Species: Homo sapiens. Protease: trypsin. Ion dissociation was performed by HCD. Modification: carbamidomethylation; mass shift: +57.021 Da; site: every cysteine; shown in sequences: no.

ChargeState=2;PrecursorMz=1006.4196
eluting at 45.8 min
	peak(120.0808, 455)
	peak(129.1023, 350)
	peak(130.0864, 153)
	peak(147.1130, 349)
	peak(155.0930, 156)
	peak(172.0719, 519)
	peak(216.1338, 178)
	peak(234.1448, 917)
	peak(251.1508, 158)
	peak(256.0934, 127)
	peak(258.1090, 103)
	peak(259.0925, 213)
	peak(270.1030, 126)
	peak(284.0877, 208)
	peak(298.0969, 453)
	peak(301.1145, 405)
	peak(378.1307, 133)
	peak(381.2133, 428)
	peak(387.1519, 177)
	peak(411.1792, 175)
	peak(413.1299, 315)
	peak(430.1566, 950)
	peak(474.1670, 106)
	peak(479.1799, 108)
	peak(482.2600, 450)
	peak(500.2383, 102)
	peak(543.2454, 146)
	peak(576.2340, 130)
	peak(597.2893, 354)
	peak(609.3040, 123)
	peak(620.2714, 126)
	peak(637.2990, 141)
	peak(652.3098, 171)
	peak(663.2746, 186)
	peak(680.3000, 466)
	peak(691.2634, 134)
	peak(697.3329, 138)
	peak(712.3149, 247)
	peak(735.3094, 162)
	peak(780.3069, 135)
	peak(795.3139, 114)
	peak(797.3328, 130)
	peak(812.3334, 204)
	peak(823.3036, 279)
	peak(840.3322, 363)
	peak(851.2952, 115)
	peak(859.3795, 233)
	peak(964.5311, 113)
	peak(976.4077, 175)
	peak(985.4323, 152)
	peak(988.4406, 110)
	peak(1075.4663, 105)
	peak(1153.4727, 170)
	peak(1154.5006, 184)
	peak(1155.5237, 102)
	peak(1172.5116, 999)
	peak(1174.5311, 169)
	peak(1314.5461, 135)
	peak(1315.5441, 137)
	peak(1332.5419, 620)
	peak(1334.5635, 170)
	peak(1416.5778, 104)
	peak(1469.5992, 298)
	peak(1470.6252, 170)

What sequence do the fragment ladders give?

From precursor m/z 1006.4196 and charge 2+, the neutral mass comes to 2010.825 Da.

The y series is read from the C-terminus and starts from water plus a proton (19.018):
y1 147.1130: +128.0952 = K
y2 234.1448: +87.0318 = S
y3 381.2133: +147.0685 = F
y4 482.2600: +101.0467 = T
y5 597.2893: +115.0293 = D
y6 712.3149: +115.0256 = D
y7 859.3795: +147.0646 = F
y9 1075.4663: +216.0868 = a gap that may be D + T, or E + S (this step gives no order)
y10 1172.5116: +97.0453 = P
y11 1332.5419: +160.0303 = C(+57.02)
y12 1469.5992: +137.0573 = H
Going from the last y ion to the whole peptide (MH+): 542.23 = an unread stretch

b ladder, read from the N-terminal end, beginning with a proton (1.007):
b ion 172.0719: +171.0646 = a gap that may be G + N (this step gives no order)
b ion 301.1145: +129.0426 = E
b ion 430.1566: +129.0421 = E
b ion 543.2454: +113.0888 = L/I
b ion 680.3000: +137.0546 = H
b ion 840.3322: +160.0322 = C(+57.02)

Reading, N- to C-terminus: <gap 171.0646>EELHCP<gap 216.0868>FDDTFSK (unresolved stretches are given as masses). Each L may be isoleucine.

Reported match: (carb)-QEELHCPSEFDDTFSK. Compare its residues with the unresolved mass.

The gap of 171.0646 is (carb)-Q, calculated 171.064.
The gap of 216.0868 is SE, calculated 216.075.
Peptide mass: 2010.827 Da (calculated).

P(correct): 0.99
Fragment ions: y10+ = 1172.5116, b3+ = 430.1566, y2+ = 234.1448, y11+ = 1332.5419, b1+ = 172.0719, b5+ = 680.3000, imm(F) = 120.0808, int HC = 298.0969, y4+ = 482.2600, y3+ = 381.2133, b2+ = 301.1145, b6+ = 840.3322, y5+ = 597.2893, y1-H2O+ = 129.1023, y1+ = 147.1130, b3-NH3+ = 413.1299, y12+ = 1469.5992, b6-NH3+ = 823.3036, y6+ = 712.3149, y7+ = 859.3795, int EE = 259.0925, b2-NH3+ = 284.0877, a6+ = 812.3334, b5-NH3+ = 663.2746, y10-H2O+ = 1154.5006, y2-H2O+ = 216.1338, int LHC = 411.1792, a5+ = 652.3098, y12++ = 735.3094, int LH = 251.1508, y1-NH3+ = 130.0864, b4+ = 543.2454, int FDD = 378.1307, int PSEFD = 576.2340, int HC-CO = 270.1030, int SEFD = 479.1799, int CPSE = 474.1670, y9+ = 1075.4663